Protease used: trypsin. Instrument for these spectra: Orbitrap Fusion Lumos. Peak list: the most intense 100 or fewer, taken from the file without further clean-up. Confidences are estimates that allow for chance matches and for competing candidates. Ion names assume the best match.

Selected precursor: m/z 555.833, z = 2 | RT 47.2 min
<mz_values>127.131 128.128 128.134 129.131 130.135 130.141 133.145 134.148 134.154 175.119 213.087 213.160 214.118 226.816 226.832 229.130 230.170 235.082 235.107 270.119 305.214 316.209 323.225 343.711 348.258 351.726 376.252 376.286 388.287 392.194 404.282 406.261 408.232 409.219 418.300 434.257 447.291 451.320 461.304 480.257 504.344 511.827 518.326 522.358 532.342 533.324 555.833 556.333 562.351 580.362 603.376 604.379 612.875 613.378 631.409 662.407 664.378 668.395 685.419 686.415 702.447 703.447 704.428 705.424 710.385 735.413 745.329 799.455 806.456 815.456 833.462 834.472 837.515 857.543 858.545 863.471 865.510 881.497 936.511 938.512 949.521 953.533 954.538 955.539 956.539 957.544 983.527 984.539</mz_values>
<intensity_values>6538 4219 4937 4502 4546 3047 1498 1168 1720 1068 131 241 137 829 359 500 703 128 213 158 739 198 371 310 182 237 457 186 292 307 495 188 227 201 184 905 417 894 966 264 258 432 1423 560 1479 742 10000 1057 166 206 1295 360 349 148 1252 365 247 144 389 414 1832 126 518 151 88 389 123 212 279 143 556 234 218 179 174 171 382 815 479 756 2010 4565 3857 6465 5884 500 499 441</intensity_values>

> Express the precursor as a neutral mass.
Applying (m/z − 1.00728) × 2 yields 1109.651 Da.

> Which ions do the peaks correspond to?
127.131 is tag reporter; 128.128 is tag reporter; 128.134 is tag reporter; 129.131 is tag reporter; 130.135 is tag reporter; 130.141 is tag reporter; 133.145 is tag reporter; 134.148 is tag reporter; 134.154 is tag reporter; 175.119 is y1; 229.130 is y2-NH3; 305.214 is whole tag; 348.258 is a1; 376.252 is b1; 392.194 is y3-NH3; 409.219 is y3; 447.291 is b2; 480.257 is y4; 518.326 is b3; 555.833 is p²⁺; 556.333 is p²⁺ isotope; 631.409 is b4; 664.378 is y6; 702.447 is b5; 703.447 is b5 isotope; 735.413 is y7; 837.515 is a6; 865.510 is b6

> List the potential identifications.
1. (tmtpro)-AAAIAYAR: 99%

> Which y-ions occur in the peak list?
y1, y3, y4, y6 and y7.

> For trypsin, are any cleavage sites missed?
None present.

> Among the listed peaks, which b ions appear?
b1, b2, b3, b4, b5 and b6.

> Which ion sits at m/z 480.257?
For m/z 480.257, the assignment is y4: the last 4 residues (AYAR), charge 1+.